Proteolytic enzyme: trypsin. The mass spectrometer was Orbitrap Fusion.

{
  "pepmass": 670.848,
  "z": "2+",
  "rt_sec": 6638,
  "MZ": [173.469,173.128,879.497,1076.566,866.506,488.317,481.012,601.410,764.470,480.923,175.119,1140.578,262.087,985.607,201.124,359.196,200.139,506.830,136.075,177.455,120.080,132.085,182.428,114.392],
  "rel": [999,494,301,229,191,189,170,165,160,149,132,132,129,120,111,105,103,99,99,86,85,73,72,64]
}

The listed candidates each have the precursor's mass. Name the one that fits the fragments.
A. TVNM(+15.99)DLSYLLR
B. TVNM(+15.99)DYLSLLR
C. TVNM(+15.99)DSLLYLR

B, TVNM(+15.99)DYLSLLR. b and y ions matched to peaks: 5 for A, 7 for B and 5 for C.

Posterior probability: 0.99
Peak identities: 136.075 immonium Y; 173.128 a2; 175.119 y1; 201.124 b2; 488.317 y4; 601.410 y5; 764.470 y6; 879.497 y7; 1140.578 y9